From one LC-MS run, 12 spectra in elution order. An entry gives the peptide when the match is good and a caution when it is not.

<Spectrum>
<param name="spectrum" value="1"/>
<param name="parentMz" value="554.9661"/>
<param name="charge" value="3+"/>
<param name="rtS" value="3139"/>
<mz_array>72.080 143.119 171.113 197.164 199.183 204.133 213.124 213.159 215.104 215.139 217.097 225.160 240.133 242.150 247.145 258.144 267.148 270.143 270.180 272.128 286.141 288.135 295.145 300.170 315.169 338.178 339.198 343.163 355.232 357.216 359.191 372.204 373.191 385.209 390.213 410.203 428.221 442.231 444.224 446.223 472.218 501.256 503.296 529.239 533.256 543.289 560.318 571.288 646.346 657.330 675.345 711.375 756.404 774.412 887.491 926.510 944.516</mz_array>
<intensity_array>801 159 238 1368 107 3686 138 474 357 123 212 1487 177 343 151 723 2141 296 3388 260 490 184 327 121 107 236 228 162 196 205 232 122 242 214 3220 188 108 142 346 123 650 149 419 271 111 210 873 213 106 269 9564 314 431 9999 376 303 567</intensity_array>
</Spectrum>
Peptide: no confident match

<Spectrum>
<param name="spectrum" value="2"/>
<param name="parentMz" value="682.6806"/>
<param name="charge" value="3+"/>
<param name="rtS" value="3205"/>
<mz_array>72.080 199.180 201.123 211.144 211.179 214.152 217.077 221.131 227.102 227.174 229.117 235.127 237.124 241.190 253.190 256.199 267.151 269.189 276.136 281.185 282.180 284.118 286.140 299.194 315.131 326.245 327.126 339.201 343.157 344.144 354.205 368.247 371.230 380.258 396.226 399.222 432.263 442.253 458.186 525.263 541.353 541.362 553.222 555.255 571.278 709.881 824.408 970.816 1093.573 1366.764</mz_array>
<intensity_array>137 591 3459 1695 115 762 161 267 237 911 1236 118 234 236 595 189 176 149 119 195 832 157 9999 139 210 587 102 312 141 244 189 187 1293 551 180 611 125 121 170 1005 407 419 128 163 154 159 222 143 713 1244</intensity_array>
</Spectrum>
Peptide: GLDLN[Deamidated]GGPEVPGGPEDPLRR
Confidence: speculative, 35%
Peaks accounted for:
m/z 286.140: b3
m/z 371.230: a4
m/z 1093.573: y10
m/z 399.222: b4
m/z 541.353: y4
m/z 344.144: internal DLN[Deamidated]
m/z 824.408: y16 2+
m/z 709.881: y13 2+
m/z 571.278: b6
m/z 72.080: immonium V
m/z 553.222: internal PGGPED

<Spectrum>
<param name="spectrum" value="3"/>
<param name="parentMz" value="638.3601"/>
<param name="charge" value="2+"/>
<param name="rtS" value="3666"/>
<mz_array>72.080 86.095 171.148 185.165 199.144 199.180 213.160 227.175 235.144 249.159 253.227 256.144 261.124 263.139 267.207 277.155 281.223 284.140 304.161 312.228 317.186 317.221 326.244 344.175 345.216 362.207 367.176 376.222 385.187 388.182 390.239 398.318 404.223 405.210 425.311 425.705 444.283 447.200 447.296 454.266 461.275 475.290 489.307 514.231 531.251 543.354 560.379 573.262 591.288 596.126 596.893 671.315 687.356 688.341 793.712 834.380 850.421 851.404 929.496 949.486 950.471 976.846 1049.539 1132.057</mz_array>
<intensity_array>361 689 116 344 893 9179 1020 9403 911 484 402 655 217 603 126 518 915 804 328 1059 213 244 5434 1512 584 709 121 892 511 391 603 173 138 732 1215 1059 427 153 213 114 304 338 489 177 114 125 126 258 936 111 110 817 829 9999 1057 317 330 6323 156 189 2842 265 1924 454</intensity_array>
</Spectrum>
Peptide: LLVVYPWTQ[Deamidated]R
Confidence: firm, 99%
Calculated monoisotopic mass: 1274.7023 Da | Precursor mass error: +2.6 ppm | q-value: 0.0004
Peaks accounted for:
m/z 688.341: y5
m/z 227.175: b2
m/z 199.180: a2
m/z 851.404: y6
m/z 326.244: b3
m/z 950.471: y7
m/z 1049.539: y8
m/z 425.311: b4
m/z 312.228: internal LVV
m/z 213.160: internal LV
m/z 591.288: y4
m/z 235.144: internal VY-CO
m/z 199.144: internal VV
m/z 671.315: y5-NH3
m/z 284.140: internal PW
m/z 405.210: y3
m/z 362.207: internal VVY
m/z 86.095: immonium L/I
m/z 256.144: internal PW-CO
m/z 263.139: internal VY
m/z 385.187: internal PWT
m/z 388.182: y3-NH3
m/z 72.080: immonium V
m/z 185.165: internal LV-CO
m/z 475.290: internal LVVY
m/z 304.161: y2
m/z 834.380: y6-NH3
m/z 261.124: internal YP
m/z 514.231: internal PWTQ[Deamidated]
m/z 447.200: internal YPW
m/z 367.176: internal PWT-H2O
m/z 171.148: internal VV-CO

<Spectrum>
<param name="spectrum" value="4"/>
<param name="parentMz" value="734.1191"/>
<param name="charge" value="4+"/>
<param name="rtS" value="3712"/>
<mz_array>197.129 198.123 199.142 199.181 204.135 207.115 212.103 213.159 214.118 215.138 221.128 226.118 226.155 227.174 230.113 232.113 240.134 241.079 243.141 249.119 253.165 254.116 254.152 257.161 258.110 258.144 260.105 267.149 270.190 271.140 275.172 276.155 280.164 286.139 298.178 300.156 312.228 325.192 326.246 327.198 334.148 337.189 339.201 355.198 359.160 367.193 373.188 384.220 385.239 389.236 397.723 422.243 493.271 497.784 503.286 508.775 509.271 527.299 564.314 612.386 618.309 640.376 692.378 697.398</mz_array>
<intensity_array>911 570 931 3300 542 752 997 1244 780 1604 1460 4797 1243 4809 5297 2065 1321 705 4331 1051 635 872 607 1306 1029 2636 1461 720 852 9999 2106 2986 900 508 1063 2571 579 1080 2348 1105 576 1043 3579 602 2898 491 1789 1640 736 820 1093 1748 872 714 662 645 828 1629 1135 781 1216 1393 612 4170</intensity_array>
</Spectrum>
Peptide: GNVLVC[Carbamidomethyl]VLAHHFGHDFNPQVQAAFQK
Confidence: good, 90%
Calculated monoisotopic mass: 2932.4555 Da | Precursor mass error: -2.8 ppm | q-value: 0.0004
Peaks accounted for:
m/z 271.140: b3
m/z 243.141: a3
m/z 258.144: y2-NH3
m/z 275.172: y2
m/z 373.188: internal LVC[Carbamidomethyl]
m/z 422.243: y3
m/z 384.220: b4
m/z 257.161: y2-H2O
m/z 564.314: y5
m/z 254.116: b3-NH3
m/z 493.271: y4
m/z 508.775: y9 2+
m/z 692.378: y6
m/z 312.228: internal VLV
m/z 367.193: b4-NH3

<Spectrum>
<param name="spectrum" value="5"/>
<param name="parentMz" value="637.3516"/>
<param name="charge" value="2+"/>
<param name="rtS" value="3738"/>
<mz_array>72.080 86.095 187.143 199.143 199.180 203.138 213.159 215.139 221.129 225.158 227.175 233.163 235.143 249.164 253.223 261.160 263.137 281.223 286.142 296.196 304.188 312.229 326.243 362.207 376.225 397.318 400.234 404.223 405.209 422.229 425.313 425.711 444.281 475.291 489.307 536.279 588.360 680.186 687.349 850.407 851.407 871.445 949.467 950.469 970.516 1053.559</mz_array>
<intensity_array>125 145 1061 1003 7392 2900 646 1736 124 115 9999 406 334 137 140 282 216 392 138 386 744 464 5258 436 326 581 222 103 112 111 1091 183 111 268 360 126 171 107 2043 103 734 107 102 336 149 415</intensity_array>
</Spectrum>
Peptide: FLSHC[Carbamidomethyl]LLVTLA
Confidence: fair, 65%
Peaks accounted for:
m/z 203.138: y2
m/z 304.188: y3
m/z 1053.559: b9-H2O
m/z 233.163: a2
m/z 261.160: b2
m/z 970.516: b8
m/z 86.095: immonium L/I
m/z 536.279: b9 2+
m/z 72.080: immonium V
m/z 871.445: b7

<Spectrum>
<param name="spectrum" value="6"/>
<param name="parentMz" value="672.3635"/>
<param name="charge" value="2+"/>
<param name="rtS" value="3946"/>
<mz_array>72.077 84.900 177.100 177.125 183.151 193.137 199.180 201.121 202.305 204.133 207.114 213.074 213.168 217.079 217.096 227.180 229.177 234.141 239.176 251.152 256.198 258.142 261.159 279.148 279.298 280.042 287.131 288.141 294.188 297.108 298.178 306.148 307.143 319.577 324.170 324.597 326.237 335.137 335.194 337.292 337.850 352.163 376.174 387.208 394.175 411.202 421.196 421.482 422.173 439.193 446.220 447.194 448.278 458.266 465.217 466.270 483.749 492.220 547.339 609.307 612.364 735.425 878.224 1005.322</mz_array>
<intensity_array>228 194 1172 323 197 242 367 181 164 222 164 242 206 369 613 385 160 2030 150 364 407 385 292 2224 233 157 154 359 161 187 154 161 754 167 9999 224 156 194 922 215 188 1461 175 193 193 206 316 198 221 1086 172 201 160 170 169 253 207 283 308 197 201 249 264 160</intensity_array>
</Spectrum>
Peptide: [Carbamidomethyl]-FFSAVSTVLTSK
Confidence: fair, 75%
Peaks accounted for:
m/z 324.170: a2
m/z 234.141: y2
m/z 352.163: b2
m/z 177.100: a1
m/z 439.193: b3
m/z 335.194: y3
m/z 258.142: internal SAV
m/z 547.339: y5
m/z 492.220: b4-H2O
m/z 735.425: y7
m/z 411.202: a3
m/z 609.307: b5
m/z 201.121: internal TV
m/z 448.278: y4

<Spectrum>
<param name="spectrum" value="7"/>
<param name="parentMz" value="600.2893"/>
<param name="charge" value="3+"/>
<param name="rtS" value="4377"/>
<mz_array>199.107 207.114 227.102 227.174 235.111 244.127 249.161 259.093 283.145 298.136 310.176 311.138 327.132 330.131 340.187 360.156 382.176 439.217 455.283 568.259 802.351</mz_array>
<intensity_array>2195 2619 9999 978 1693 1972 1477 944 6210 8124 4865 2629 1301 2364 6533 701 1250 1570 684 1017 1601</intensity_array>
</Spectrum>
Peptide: FYAPELLYYAEEYK
Confidence: good, 90%
Calculated monoisotopic mass: 1797.8502 Da | Precursor mass error: -2.3 ppm | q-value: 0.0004
Peaks accounted for:
m/z 298.136: internal APE
m/z 340.187: internal PEL
m/z 283.145: a2
m/z 310.176: y2
m/z 311.138: b2
m/z 802.351: y6
m/z 439.217: y3
m/z 382.176: b3
m/z 568.259: y4

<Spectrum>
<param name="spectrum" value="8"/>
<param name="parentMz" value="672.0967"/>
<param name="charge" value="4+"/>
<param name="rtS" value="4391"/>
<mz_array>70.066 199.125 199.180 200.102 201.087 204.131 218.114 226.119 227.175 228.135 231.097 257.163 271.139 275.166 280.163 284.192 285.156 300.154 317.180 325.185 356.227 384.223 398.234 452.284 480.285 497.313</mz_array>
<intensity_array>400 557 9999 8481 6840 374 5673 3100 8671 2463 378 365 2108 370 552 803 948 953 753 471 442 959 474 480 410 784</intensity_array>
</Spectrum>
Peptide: LLGNVLVC[Carbamidomethyl]VLAHHFGHDFNPQVQA
Confidence: good, 90%
Calculated monoisotopic mass: 2684.3646 Da | Precursor mass error: -2.6 ppm | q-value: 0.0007
Peaks accounted for:
m/z 199.180: a2
m/z 227.175: b2
m/z 200.102: y2-H2O
m/z 201.087: y2-NH3
m/z 218.114: y2
m/z 226.119: internal PQ
m/z 228.135: internal QV
m/z 271.139: internal GNV
m/z 384.223: internal LGNV
m/z 300.154: y3-NH3
m/z 285.156: internal LGN
m/z 284.192: b3
m/z 497.313: b5
m/z 317.180: y3
m/z 398.234: b4
m/z 325.185: internal PQV
m/z 480.285: b5-NH3
m/z 70.066: immonium P

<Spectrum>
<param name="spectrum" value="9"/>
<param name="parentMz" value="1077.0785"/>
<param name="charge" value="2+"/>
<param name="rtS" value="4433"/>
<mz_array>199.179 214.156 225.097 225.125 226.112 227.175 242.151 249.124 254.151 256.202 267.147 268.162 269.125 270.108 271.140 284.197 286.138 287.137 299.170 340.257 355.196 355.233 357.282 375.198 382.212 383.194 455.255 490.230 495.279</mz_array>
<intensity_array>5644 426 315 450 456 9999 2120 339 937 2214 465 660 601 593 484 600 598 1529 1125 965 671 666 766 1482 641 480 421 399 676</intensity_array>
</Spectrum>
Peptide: ILLQGTPVAQLTEDAIDAER
Confidence: tentative, 50%
Peaks accounted for:
m/z 227.175: b2
m/z 199.179: a2
m/z 242.151: internal LQ
m/z 287.137: y2-NH3
m/z 375.198: y3
m/z 299.170: internal LQG
m/z 340.257: b3
m/z 355.196: internal GTPV
m/z 355.233: internal LLQ
m/z 214.156: internal LQ-CO
m/z 490.230: y4

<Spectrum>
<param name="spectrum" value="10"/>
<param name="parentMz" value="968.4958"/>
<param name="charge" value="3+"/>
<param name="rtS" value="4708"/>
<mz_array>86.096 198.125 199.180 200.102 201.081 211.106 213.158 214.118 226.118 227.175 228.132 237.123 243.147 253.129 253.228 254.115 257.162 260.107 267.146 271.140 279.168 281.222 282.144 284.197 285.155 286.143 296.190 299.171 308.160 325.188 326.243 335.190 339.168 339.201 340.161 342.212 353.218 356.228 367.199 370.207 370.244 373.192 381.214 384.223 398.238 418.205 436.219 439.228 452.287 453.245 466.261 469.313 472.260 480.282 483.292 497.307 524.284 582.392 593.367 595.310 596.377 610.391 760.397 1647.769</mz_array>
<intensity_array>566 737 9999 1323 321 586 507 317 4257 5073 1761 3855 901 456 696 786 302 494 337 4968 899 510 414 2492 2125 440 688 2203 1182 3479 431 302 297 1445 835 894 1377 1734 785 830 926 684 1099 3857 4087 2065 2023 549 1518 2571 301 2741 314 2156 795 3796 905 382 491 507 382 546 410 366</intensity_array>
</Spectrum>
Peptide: LLGNVLVC[Carbamidomethyl]VLAHHFGHDFNPQVQAAF
Confidence: good, 90%
Calculated monoisotopic mass: 2902.4701 Da | Precursor mass error: -1.6 ppm | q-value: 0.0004
Peaks accounted for:
m/z 199.180: a2
m/z 227.175: b2
m/z 271.140: internal GNV
m/z 398.238: b4
m/z 384.223: internal LGNV
m/z 237.123: y2
m/z 497.307: b5
m/z 325.188: internal PQV
m/z 469.313: a5
m/z 453.245: internal PQVQ
m/z 284.197: b3
m/z 299.171: internal VQA
m/z 480.282: b5-NH3
m/z 285.155: internal LGN
m/z 418.205: y4-H2O
m/z 436.219: y4
m/z 308.160: y3
m/z 381.214: b4-NH3
m/z 370.244: a4
m/z 524.284: internal PQVQA
m/z 340.161: internal NPQ
m/z 370.207: internal VQAA
m/z 373.192: internal LVC[Carbamidomethyl]
m/z 86.096: immonium L/I
m/z 439.228: internal NPQV
m/z 610.391: b6
m/z 593.367: b6-NH3
m/z 760.397: y7
m/z 472.260: internal VLVC[Carbamidomethyl]

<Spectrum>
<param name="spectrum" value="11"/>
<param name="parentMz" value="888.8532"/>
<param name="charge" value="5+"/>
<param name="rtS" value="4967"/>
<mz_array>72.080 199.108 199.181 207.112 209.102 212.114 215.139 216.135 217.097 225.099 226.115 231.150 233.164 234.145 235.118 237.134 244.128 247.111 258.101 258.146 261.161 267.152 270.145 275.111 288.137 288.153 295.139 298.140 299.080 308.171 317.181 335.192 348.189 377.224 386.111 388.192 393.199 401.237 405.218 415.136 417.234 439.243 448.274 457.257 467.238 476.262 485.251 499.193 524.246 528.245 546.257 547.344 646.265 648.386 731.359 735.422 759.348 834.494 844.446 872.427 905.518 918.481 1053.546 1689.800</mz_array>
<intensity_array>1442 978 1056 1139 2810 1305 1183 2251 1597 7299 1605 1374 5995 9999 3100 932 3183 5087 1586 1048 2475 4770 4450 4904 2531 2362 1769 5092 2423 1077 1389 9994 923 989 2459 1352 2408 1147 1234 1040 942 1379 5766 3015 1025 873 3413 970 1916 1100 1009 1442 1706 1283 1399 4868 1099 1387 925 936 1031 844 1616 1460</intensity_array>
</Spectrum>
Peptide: FLSHC[Carbamidomethyl]LLVTLAC[Carbamidomethyl]HHPAEFTPAVHASLDKFFSAVSTVLTSK as its M+1 isotope
Confidence: good, 90%
Calculated monoisotopic mass: 4438.2606 Da
Peaks accounted for:
m/z 234.145: y2
m/z 335.192: y3
m/z 233.164: a2
m/z 448.274: y4
m/z 298.140: internal PAE
m/z 735.422: y7
m/z 270.145: internal TPA
m/z 485.251: b4
m/z 457.257: a4
m/z 261.161: b2
m/z 288.153: internal VST
m/z 216.135: y2-H2O
m/z 1053.546: b9-H2O
m/z 72.080: immonium V
m/z 547.344: y5
m/z 317.181: y3-H2O
m/z 834.494: y8
m/z 648.386: y6
m/z 401.237: internal STVL
m/z 308.171: internal AVH
m/z 258.146: internal SAV
m/z 905.518: y9
m/z 467.238: b4-H2O
m/z 546.257: internal PAEFT
m/z 348.189: b3
m/z 476.262: internal PAVHA

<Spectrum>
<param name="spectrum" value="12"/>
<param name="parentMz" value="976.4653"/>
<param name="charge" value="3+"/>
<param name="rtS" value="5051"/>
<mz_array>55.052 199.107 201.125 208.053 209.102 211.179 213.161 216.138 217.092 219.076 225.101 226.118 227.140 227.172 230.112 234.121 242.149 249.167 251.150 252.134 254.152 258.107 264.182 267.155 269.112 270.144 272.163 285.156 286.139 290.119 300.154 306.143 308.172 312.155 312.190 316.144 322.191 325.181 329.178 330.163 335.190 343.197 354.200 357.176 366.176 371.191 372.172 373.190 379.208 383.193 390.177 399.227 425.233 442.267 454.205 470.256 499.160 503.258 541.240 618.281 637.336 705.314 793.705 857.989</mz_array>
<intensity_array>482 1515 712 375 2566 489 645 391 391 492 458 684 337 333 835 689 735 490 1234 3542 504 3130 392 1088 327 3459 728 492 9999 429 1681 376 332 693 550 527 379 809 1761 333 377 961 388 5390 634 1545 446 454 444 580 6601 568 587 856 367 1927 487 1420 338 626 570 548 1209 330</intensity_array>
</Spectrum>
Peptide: VADALTQAVAHMDDLPTAMSALSDLHAY
Confidence: fair, 65%
Peaks accounted for:
m/z 286.139: b3
m/z 390.177: y3
m/z 357.176: b4
m/z 252.134: y4 2+
m/z 270.144: internal PTA
m/z 258.107: internal ADA
m/z 209.102: internal AH
m/z 470.256: b5
m/z 329.178: a4
m/z 300.154: internal DAL
m/z 371.191: internal ADAL
m/z 199.107: internal PT
m/z 503.258: y4
m/z 251.150: internal LH
m/z 343.197: internal LTQ
m/z 442.267: a5
m/z 230.112: internal TQ
m/z 242.149: internal AVA
m/z 366.176: internal DLH
m/z 618.281: y5
m/z 312.190: internal LPT
m/z 705.314: y6
m/z 499.160: internal HMDD
m/z 379.208: internal AVAH
m/z 308.172: internal VAH

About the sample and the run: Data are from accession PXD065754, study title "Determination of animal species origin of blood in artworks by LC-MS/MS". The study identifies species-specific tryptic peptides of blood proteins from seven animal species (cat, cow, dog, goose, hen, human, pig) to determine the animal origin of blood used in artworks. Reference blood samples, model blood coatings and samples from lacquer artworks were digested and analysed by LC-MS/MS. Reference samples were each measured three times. The sample: extract: tryptic peptide digest. Proteins were digested with trypsin. Instrument used: timsTOF HT.